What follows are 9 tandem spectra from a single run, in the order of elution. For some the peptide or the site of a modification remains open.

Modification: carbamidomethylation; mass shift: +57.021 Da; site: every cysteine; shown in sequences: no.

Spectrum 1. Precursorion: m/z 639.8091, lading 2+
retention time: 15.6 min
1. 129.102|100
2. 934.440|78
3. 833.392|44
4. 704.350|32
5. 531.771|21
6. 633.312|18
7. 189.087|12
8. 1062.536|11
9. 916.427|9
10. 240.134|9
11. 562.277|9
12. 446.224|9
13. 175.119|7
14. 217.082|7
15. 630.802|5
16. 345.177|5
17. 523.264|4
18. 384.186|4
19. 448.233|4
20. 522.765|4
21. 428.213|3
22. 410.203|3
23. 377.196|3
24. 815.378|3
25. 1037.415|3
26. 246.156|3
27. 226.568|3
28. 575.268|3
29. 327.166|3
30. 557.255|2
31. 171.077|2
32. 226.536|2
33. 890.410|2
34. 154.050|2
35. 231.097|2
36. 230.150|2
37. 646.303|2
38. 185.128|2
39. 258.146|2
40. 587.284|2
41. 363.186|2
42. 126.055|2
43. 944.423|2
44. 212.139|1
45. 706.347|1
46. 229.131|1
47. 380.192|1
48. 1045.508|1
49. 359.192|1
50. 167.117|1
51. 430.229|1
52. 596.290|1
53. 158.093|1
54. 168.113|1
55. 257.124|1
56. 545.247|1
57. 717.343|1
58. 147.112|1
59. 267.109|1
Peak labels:
* 175.119 = y1
* 246.156 = y2
* 377.196 = y3
* 448.233 = y4
* 562.277 = y5
* 633.312 = y6
* 704.350 = y7
* 833.392 = y8
* 934.440 = y9
* 1062.536 = y10
* 531.771 = y10++
* 596.290 = y11++
* 217.082 = b2
* 345.177 = b3
* 446.224 = b4
* 575.268 = b5
* 646.303 = b6
* 717.343 = b7
* 158.093 = y1-NH3
* 229.131 = y2-NH3
* 545.247 = y5-NH3
* 815.378 = y8-H2O
* 916.427 = y9-H2O
* 1045.508 = y10-NH3
* 522.765 = y10-H2O++
* 587.284 = y11-H2O++
* 327.166 = b3-H2O
* 428.213 = b4-H2O
* 557.255 = b5-H2O
* 189.087 = a2
* 630.802 = precursor-H2O++
* 212.139 = int KT-H2O
* 230.150 = int KT
* 231.097 = int TE
* 240.134 = int EK-H2O
* 257.124 = int AAN
* 258.146 = int EK
* 359.192 = int EKT
* 430.229 = int KTEA
* 523.264 = y10-H2O++ iso1
Possible peptides: {"SEKTEAANAMAR": "99%"}

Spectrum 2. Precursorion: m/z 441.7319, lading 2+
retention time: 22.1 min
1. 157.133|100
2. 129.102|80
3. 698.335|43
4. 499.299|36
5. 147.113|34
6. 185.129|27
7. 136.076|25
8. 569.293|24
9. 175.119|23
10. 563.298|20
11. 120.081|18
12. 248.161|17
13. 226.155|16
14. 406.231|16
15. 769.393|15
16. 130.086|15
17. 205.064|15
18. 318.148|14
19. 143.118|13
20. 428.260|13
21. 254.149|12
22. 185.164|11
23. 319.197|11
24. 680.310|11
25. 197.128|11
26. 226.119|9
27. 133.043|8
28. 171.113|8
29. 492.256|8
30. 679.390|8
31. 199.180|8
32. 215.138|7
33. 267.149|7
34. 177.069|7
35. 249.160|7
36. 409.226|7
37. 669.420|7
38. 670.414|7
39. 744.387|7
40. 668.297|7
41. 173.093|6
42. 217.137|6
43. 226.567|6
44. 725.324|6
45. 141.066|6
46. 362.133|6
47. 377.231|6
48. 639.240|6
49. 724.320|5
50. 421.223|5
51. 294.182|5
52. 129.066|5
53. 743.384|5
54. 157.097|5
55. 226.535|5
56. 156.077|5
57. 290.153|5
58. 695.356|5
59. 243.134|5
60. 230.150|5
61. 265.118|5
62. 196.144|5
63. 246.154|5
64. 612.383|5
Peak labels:
* 147.113 = y1
* 248.161 = y2
* 319.197 = y3
* 406.231 = y4
* 569.293 = y5
* 698.335 = y6
* 185.129 = b2
* 129.102 = y1-H2O
* 130.086 = y1-NH3
* 230.150 = y2-H2O
* 157.133 = a2
* 136.076 = imm. Y
Possible peptides: {"ALEYSATK": "99%"}
Likely interfering peptide: M(+15.99)GIAAVM(+15.99)R, 2+, precursor 440.72. Ions: y1 175.119, b2 205.064, b3 318.148, y3 421.223, y4 492.256, y5 563.298

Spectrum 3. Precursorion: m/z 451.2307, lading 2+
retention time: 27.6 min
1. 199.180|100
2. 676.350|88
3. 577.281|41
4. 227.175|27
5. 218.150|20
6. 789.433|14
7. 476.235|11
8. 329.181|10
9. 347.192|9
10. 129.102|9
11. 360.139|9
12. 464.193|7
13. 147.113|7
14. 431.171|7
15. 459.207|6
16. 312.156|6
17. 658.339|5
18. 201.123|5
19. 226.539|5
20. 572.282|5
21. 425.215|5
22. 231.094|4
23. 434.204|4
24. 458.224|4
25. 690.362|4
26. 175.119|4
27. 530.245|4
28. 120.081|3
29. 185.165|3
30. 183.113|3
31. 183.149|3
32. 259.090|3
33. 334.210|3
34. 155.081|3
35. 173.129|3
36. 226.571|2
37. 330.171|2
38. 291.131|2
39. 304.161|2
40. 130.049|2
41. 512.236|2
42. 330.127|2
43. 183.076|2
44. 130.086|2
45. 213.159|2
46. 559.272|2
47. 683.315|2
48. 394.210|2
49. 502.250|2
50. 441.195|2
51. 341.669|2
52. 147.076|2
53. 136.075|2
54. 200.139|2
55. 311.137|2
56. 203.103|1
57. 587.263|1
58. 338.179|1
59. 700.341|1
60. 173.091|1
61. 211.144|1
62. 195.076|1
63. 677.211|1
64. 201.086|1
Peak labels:
* 175.119 = y1
* 304.161 = y2
* 464.193 = y3
* 577.281 = y4
* 690.362 = y5
* 394.210 = y6++
* 559.272 = y4-H2O
* 195.076 = b2-NH3
Possible peptides: {"NPILCER": "90%"}
Likely interfering peptide: LIVTEEAK, 2+, precursor 451.76. Ions: y1 147.113, y2 218.150, b2 227.175, y3 347.192, y4 476.235, y6 676.350, y7 789.433

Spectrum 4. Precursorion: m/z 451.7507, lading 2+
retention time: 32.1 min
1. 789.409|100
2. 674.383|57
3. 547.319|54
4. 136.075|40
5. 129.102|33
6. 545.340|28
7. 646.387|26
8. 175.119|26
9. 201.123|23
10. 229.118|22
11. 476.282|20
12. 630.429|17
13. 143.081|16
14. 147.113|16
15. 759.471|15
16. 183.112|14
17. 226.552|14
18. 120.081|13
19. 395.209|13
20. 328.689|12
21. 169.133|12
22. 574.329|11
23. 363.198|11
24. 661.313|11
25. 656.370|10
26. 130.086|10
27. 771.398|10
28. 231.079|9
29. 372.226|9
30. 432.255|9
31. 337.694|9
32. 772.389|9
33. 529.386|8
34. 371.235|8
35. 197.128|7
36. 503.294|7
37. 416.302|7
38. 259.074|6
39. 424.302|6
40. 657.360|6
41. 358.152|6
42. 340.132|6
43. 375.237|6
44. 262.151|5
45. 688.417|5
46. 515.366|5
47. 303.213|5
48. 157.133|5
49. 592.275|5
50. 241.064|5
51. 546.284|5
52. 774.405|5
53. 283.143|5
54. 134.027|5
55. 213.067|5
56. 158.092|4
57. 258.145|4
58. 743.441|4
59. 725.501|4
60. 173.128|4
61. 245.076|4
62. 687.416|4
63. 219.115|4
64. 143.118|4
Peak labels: nothing assigned
Possible peptides: unidentified

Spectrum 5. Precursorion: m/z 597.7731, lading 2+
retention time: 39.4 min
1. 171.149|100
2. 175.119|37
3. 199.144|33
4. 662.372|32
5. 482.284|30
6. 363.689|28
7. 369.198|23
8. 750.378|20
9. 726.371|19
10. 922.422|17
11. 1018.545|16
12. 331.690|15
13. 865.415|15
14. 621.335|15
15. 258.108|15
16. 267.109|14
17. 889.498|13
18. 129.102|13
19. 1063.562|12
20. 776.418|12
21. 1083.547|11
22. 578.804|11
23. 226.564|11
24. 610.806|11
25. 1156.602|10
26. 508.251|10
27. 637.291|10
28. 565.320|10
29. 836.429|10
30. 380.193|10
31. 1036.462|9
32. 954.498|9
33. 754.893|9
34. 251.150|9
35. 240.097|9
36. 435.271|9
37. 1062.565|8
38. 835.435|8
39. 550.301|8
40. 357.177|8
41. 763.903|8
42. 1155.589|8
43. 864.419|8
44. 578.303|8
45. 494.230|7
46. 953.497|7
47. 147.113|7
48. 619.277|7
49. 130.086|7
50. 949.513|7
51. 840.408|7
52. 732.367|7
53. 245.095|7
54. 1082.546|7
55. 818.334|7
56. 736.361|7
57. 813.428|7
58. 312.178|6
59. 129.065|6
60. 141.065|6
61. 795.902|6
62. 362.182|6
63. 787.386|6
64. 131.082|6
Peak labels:
* 175.119 = y1
* 435.271 = y3
* 550.301 = y4
* 621.335 = y5
* 750.378 = y6
* 865.415 = y7
* 922.422 = y8
* 1036.462 = y9
* 732.367 = y6-H2O
* 141.065 = b2-H2O
* 131.082 = a2
Possible peptides: {"GTNGDEADFIR": "99%"}
Likely interfering peptide: VVEQLHELNPM(+15.99)LGHR, 3+, precursor 596.64. Ions: b2 199.144, y2 312.178, y3 369.198, y4 482.284, y6 726.371, b7 835.435, y8 953.497, b9 1062.565, y9 1082.546

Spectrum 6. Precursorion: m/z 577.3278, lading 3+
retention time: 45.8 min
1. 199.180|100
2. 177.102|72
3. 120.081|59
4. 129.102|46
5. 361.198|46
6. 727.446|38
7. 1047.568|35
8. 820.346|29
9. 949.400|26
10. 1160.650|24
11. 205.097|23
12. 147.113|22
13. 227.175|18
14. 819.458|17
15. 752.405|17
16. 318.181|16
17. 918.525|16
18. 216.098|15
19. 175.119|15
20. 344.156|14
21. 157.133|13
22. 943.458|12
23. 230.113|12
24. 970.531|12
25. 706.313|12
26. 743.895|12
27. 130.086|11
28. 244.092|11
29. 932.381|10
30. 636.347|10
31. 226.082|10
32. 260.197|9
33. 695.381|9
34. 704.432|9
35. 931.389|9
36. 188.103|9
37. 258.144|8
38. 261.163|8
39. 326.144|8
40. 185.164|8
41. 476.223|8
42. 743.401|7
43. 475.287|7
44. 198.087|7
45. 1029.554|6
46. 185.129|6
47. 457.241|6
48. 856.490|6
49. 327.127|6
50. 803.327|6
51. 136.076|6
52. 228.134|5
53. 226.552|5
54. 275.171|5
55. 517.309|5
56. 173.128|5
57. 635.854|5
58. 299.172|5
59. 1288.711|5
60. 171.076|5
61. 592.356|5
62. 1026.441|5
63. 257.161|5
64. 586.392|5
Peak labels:
* 147.113 = y1
* 275.171 = y2
* 475.287 = y4
* 704.432 = y6
* 819.458 = y7
* 918.525 = y8
* 1047.568 = y9
* 1160.650 = y10
* 1288.711 = y11
* 695.381 = y12++
* 752.405 = y13++
* 227.175 = b2
* 129.102 = y1-H2O
* 130.086 = y1-NH3
* 257.161 = y2-H2O
* 258.144 = y2-NH3
* 1029.554 = y9-H2O
* 635.854 = y11-H2O++
* 636.347 = y11-NH3++
* 743.401 = y13-H2O++
* 743.895 = y13-NH3++
* 199.180 = a2
* 326.144 = int NTQ-H2O
* 344.156 = int NTQ
* 457.241 = int INTQ
Possible peptides: {"LINTQIEVDKTSLQK": "99%"}

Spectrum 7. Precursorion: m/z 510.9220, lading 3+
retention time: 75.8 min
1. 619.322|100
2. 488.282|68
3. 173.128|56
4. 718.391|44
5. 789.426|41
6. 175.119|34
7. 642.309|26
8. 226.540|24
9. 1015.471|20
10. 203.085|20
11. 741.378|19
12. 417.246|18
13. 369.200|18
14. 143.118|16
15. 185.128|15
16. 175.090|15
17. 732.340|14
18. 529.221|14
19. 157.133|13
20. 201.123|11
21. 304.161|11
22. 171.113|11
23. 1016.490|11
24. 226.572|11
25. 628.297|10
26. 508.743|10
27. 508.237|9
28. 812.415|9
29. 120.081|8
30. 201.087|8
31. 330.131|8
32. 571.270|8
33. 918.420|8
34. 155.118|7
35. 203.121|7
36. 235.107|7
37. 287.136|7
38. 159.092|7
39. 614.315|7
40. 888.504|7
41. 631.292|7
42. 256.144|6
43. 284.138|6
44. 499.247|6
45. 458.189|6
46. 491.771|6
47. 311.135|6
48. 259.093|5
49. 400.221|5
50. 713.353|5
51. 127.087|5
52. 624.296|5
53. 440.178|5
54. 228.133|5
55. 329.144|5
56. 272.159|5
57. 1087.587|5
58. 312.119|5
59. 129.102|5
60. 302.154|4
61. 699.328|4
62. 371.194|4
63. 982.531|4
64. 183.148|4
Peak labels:
* 175.119 = y1
* 369.200 = y3
* 631.292 = y5
* 732.340 = y6
* 918.420 = y7
* 1015.471 = y8
* 508.237 = y8++
* 201.123 = b2
* 272.159 = b3
* 173.128 = a2
* 302.154 = int VAM
* 120.081 = imm. F
* 159.092 = imm. W
* 508.743 = y8++ iso1
Possible peptides: {"TVAMLPWTFDGHR": "99%"}

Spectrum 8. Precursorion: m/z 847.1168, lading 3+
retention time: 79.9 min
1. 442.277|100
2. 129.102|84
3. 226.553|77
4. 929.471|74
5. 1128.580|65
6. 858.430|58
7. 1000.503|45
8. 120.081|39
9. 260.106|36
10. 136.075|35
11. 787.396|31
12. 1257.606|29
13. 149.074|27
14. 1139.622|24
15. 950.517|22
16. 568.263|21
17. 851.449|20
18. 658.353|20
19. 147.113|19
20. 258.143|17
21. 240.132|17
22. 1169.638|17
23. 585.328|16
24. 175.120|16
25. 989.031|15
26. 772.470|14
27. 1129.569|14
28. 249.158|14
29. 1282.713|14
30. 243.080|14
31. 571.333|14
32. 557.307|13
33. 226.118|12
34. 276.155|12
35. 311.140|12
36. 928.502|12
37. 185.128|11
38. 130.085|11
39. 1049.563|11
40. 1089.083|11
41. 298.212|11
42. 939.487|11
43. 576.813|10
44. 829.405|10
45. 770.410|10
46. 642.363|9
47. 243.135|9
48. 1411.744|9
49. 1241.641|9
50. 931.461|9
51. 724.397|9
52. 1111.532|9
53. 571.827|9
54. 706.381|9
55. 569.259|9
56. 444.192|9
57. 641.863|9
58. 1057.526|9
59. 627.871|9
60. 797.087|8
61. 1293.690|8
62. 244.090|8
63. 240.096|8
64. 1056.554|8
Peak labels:
* 175.120 = y1
* 442.277 = y4
* 557.307 = y5
* 658.353 = y6
* 787.396 = y7
* 858.430 = y8
* 929.471 = y9
* 1000.503 = y10
* 1128.580 = y11
* 1257.606 = y12
* 258.143 = b2
* 928.502 = b9
* 1056.554 = b10
* 1169.638 = b11
* 585.328 = b11++
* 1282.713 = b12
* 641.863 = b12++
* 706.381 = b13++
* 770.410 = b14++
* 1111.532 = y11-NH3
* 240.132 = b2-H2O
* 576.813 = b11-NH3++
* 243.135 = int EL
* 642.363 = b12++ iso1
Possible peptides: {"KELGGKSLDQLIEQAAAETDPAVR": "99%"}

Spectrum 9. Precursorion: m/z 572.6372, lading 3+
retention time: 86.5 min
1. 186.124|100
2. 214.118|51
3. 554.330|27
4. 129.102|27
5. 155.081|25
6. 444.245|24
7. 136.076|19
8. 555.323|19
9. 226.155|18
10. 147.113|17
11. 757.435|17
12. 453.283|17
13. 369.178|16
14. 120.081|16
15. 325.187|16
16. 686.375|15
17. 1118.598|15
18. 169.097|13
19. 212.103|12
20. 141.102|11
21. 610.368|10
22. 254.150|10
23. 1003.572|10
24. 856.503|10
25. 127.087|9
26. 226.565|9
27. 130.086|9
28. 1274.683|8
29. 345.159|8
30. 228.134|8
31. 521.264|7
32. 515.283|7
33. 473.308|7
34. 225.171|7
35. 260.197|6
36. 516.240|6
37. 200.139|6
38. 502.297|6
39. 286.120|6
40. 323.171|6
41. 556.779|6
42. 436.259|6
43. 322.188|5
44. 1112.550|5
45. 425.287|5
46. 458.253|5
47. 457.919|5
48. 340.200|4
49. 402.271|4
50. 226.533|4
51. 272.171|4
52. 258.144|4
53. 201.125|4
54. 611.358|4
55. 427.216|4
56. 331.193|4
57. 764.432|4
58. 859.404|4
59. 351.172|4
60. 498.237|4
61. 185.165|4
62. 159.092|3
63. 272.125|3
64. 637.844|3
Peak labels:
* 147.113 = y1
* 260.197 = y2
* 402.271 = y4
* 473.308 = y5
* 610.368 = y6
* 757.435 = y7
* 856.503 = y8
* 1003.572 = y9
* 1118.598 = y10
* 1274.683 = y12
* 637.844 = y12++
* 686.375 = y13++
* 457.919 = y13+++
* 214.118 = b2
* 345.159 = b3
* 129.102 = y1-H2O
* 130.086 = y1-NH3
* 186.124 = a2
* 127.087 = int PG-CO
* 155.081 = int PG
* 254.150 = int PGV
* 272.125 = int GVD
* 286.120 = int MPG
* 369.178 = int PGVD
* 120.081 = imm. F
* 458.253 = y13+++ iso1
Possible peptides: {"NVMPGVDFVFHAAALK": "99%"}

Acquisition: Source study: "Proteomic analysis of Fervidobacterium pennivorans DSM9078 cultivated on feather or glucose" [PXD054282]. The sample derives from Fervidobacterium pennivorans DSM 9078. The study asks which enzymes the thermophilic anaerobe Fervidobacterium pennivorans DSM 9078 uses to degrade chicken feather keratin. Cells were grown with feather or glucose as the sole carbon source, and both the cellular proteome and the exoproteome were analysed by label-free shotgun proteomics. Sample conditions: strain: DSM 9078; genome: CP003260. The proteins underwent trypsin digestion. Source instrument: Orbitrap Exploris 480.